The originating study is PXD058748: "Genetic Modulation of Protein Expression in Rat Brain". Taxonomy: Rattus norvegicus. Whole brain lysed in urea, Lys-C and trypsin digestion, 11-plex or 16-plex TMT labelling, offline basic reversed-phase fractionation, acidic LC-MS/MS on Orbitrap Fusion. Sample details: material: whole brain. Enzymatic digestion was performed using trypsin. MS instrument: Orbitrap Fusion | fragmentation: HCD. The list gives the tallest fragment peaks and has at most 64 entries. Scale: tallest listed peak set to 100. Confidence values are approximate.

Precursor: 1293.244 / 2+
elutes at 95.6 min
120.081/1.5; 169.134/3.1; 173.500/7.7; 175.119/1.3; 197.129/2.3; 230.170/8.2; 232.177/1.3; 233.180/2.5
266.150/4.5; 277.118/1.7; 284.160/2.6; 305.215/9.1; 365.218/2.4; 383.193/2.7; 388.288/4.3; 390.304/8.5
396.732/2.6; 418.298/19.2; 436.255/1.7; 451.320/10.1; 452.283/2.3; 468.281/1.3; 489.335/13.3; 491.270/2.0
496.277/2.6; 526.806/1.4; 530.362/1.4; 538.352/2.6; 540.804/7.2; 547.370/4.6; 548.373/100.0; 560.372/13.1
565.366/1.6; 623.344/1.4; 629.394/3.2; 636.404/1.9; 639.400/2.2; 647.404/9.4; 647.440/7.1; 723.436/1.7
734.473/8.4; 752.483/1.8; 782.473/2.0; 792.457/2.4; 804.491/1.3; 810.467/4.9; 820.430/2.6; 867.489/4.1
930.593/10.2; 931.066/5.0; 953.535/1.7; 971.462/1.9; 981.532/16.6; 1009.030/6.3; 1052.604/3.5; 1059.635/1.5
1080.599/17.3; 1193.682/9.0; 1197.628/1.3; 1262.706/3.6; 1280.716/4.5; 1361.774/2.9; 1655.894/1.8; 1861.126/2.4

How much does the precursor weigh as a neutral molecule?
It is 2584.473 Da, since (m/z − 1.00728) × 2 gives that value.

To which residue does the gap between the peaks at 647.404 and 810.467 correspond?
The residue mass of tyrosine (Y) is 163.063, which matches the gap of 163.063.

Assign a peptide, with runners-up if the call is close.
1. [TMTpro]-IAASYGNVISVFEPVSVPK[TMTpro] - 99%

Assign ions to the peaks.
y1	451.320
y2	548.373
y3	647.440
y4	734.473
y6	930.593
y7	1059.635
b1	418.298
b2	489.335
b3	560.372
b4	647.404
b5	810.467
b6	867.489
b7	981.532
b8	1080.599
b9	1193.682
b10	1280.716
b13	1655.894
y2-H2O	530.362
b4-H2O	629.394
b5-H2O	792.457
b10-H2O	1262.706
b11-H2O	1361.774
a1	390.304
a5	782.473
a7	953.535
a8	1052.604
int PV-CO	169.134
int PV	197.129
int PVS-H2O	266.150
int FE	277.118
int PVS	284.160
immonium F	120.081
intact tag	305.215

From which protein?
DmX-like protein 1 (Dmxl1, A0A8I5ZU67), residues 72 to 90.

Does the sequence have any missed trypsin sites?
Zero.